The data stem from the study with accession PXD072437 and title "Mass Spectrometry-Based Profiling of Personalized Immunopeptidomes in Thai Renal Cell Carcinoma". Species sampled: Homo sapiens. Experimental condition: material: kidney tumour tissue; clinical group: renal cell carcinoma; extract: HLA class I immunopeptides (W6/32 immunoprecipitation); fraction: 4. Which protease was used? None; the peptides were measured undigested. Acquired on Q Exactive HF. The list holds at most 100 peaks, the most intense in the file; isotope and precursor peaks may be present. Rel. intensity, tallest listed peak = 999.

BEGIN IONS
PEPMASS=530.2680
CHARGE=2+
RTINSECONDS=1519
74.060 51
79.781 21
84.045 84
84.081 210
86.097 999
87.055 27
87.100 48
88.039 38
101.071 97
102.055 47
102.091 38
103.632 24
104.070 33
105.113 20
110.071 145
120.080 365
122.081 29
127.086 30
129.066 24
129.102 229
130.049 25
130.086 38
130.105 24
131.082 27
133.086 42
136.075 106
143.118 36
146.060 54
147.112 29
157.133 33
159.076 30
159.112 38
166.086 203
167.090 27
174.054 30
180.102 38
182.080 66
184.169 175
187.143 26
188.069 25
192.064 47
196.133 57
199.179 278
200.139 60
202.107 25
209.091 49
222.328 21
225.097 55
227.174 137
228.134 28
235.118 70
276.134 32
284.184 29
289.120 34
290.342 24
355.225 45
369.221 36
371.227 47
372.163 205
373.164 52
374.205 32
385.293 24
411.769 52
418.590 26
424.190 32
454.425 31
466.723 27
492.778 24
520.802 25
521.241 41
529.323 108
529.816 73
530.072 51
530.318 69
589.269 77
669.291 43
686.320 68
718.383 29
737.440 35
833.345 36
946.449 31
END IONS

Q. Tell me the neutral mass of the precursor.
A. 1058.521 Da, obtained as 2 × (m/z − 1.00728).

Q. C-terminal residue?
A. Phenylalanine, symbol F.

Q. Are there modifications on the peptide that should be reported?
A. Yes, record oxidation on M3.

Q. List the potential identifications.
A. LLM[Oxidation]PHSAQF (99%)

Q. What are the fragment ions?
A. 84.045 = Imm-Q-NH3; 86.097 = Imm-L/I; 87.100 = Imm-L/I iso1; 101.071 = Imm-Q; 110.071 = Imm-H; 120.080 = Imm-F; 131.082 = int SA-CO; 159.076 = int SA; 166.086 = y1; 167.090 = y1 iso1; 199.179 = a2; 225.097 = int HS; 227.174 = b2; 235.118 = int PH; 276.134 = y2-H2O; 374.205 = b3; 424.190 = int HSAQ; 521.241 = int PHSAQ; 589.269 = y5; 669.291 = y6-NH3; 686.320 = y6; 833.345 = y7; 946.449 = y8

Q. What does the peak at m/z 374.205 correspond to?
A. The ion at m/z 374.205 is b3, corresponding to the first 3 residues (LLM), charge 1+.

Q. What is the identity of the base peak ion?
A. The peak at m/z 86.097 is the ion Imm-L/I, which here means the immonium ion of leucine or isoleucine.

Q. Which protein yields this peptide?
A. Butyrophilin subfamily 3 member A1 (BTN3A1, O00481), residues 23 to 31.